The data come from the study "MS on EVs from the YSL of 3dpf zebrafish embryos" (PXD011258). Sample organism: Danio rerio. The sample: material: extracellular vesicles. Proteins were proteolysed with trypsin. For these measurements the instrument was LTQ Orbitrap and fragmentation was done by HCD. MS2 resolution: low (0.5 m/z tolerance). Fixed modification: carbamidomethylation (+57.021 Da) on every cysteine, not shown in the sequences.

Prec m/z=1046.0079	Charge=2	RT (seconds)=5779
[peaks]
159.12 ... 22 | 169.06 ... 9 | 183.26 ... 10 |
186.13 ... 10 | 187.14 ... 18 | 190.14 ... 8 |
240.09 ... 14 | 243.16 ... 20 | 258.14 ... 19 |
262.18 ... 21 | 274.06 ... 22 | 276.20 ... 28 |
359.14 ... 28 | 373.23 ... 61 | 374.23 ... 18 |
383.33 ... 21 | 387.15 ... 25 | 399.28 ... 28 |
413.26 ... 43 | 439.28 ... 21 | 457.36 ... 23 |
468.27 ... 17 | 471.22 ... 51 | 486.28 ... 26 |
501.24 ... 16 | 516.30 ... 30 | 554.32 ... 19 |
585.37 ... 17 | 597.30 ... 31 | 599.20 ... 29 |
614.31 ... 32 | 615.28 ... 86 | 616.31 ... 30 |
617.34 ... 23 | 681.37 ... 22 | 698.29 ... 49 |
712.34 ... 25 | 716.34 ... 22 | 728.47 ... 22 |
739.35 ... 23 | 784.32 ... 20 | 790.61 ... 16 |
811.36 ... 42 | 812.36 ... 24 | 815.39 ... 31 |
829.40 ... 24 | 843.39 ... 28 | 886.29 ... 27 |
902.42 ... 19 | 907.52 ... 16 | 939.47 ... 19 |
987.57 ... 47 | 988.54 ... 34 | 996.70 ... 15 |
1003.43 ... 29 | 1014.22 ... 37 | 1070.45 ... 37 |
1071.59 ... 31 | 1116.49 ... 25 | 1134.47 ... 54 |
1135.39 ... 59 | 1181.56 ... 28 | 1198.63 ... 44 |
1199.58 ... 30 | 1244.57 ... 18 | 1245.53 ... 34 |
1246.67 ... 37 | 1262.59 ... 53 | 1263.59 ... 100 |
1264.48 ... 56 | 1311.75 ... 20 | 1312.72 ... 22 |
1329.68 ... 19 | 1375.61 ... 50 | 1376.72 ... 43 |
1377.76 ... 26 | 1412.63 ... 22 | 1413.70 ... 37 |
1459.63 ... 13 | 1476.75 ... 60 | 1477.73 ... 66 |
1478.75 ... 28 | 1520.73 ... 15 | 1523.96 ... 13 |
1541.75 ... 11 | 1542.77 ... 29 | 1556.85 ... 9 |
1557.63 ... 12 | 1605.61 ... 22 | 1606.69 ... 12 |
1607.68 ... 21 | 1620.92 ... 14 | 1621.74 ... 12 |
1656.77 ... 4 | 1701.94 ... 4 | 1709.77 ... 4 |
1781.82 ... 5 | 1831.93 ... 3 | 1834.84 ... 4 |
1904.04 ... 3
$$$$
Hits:
* VSADLETIQMTASLAM[+15.9949]HEK | 50%
* VSADLETIQM[+15.9949]TASLAMHEK | 45%
The doubt is over which residue is modified.
Source protein: Vitellogenin 4 precursor (vtg4, A0A8M1NAN4); Position in protein: 406-424; Taxon: Danio rerio
What each peak is for the leading candidate: 159.12 [a2]; 169.06 [b2-H2O]; 187.14 [b2]; 240.09 [b3-H2O]; 258.14 [b3]; 276.20 [y2]; 373.23 [b4]; 374.23 [b4 13C]; 413.26 [y3]; 468.27 [b5-H2O]; 486.28 [b5]; 597.30 [b6-H2O]; 614.31 [y5-NH3]; 615.28 [b6]; 616.31 [b6 13C]; 698.29 [b7-H2O]; 716.34 [b7]; 739.35 [y13++]; 811.36 [b8-H2O]; 812.36 [b8-H2O 13C]; 829.40 [b8]; 902.42 [y8]; 939.47 [b9-H2O]; 996.70 [y18++]; 1003.43 [y9]; 1116.49 [y10-H2O]; 1134.47 [y10]; 1244.57 [y11-H2O]; 1245.53 [y11-NH3]; 1262.59 [y11]; 1329.68 [b13-H2O]; 1375.61 [y12]; 1376.72 [y12 13C]; 1476.75 [y13]; 1477.73 [y13 13C]; 1701.94 [y15-NH3]